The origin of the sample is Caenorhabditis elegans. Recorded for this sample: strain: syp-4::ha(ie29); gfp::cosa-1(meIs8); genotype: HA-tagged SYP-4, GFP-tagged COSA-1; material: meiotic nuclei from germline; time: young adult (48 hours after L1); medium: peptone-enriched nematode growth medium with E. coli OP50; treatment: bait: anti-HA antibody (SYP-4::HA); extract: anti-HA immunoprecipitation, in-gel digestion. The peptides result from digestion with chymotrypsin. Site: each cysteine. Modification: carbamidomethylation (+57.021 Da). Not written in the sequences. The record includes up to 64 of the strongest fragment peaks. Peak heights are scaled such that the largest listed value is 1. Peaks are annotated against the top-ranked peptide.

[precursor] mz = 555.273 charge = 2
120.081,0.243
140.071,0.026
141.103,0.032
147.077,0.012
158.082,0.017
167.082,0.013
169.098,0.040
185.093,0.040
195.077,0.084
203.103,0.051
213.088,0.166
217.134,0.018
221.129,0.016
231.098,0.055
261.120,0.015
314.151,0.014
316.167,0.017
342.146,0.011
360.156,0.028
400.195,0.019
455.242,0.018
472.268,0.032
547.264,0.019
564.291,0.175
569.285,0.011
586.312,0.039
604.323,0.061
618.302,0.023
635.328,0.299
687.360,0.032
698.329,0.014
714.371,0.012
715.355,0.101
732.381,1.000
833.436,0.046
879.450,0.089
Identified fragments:
147.077 y1
261.120 y2
564.291 y4
635.328 y5
732.381 y6
879.450 y7
231.098 b2
400.195 y3-NH3
547.264 y4-NH3
618.302 y5-NH3
715.355 y6-NH3
213.088 b2-H2O
360.156 b3-H2O
203.103 a2
141.103 int PA-CO
169.098 int PA
316.167 int FPA
472.268 int PAFR
586.312 int PAFRN
120.081 imm F
Proposed peptide: ETFPAFRNQ 99%
PTMs: none
Matched intensity: 85%
Cleavages seen: 6 of 8
From protein: NADH dehydrogenase [ubiquinone] iron-sulfur protein 3, mitochondrial (nuo-2, Q86NC2)
Position in protein: 237-245
Cleavage: one end was not made by the enzyme
Order not fixed by the main ion series: E1-T2, F6-R7